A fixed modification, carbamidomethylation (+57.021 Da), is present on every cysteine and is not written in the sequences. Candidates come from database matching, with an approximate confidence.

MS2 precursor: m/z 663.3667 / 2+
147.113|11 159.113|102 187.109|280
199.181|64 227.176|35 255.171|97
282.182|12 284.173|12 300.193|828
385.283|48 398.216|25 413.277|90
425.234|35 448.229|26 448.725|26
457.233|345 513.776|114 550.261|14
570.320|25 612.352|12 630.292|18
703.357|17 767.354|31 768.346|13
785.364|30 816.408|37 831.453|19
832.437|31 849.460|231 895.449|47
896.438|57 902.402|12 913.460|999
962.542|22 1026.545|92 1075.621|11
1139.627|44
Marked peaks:
| m/z | ion |
|---|---|
| 147.113 | y_1 |
| 159.113 | a_2 |
| 187.109 | b_2 |
| 199.181 | internal II-CO |
| 227.176 | internal II |
| 282.182 | b_3-H2O |
| 284.173 | y_2 |
| 300.193 | b_3 |
| 385.283 | a_4 |
| 398.216 | y_3 |
| 413.277 | b_4 |
| 425.234 | y_8-CH4SO++ |
| 448.229 | y_8-H2O++ |
| 448.725 | y_8-NH3++ |
| 457.233 | y_8++ |
| 513.776 | y_9++ |
| 570.320 | y_10++ |
| 612.352 | y_5 |
| 630.292 | internal PGM[Oxidation]TLN |
| 816.408 | y_7 |
| 849.460 | y_8-CH4SO |
| 895.449 | y_8-H2O |
| 896.438 | y_8-NH3 |
| 913.460 | y_8 |
| 962.542 | y_9-CH4SO |
| 1026.545 | y_9 |
| 1139.627 | y_10 |
Proposed peptide: SVIIPGM[Oxidation]TLNHK
Match probability: 99%
Competing matches: none found
Monoisotopic mass: 1324.7173 Da; Neutral mass: 1324.719 Da

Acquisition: The sample was taken from Homo sapiens. The data were collected using HCD fragmentation.